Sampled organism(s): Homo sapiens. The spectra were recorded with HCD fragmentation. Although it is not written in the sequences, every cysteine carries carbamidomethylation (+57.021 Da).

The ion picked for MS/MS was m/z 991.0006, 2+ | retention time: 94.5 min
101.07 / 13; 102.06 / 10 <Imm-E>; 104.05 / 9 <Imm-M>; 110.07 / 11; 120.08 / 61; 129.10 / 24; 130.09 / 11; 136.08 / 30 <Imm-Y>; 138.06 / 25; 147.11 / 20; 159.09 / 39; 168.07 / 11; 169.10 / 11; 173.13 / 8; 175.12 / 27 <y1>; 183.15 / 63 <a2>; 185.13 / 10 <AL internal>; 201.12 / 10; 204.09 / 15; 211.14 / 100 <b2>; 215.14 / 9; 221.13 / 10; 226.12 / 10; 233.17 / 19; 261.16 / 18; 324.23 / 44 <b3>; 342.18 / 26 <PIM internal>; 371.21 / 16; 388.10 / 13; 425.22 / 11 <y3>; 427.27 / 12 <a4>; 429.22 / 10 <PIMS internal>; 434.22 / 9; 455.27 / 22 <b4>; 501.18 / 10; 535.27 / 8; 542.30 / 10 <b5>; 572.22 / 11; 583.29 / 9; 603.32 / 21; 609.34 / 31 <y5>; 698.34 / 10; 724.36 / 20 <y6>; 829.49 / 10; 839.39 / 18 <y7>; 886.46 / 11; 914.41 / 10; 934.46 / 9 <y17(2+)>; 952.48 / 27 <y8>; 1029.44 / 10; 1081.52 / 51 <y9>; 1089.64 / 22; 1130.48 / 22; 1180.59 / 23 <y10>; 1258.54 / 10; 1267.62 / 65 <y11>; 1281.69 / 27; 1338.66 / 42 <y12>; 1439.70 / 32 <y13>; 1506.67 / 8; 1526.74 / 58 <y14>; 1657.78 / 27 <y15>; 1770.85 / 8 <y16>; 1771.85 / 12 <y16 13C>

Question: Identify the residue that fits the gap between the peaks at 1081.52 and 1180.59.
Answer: Gap: 99.07 | Match: valine (V) | Residue mass: 99.07

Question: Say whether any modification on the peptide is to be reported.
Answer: No reportable modification.

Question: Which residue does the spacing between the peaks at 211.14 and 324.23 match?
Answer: Subtraction gives 113.09, which matches the residue mass of leucine or isoleucine (L/I) (113.08).

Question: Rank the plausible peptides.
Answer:
1) LPIMSTASVEIDDALYSR - 0.99

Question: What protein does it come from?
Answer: Ubiquitin-like modifier-activating enzyme 6 (UBA6, A0AVT1), residues 29 to 46.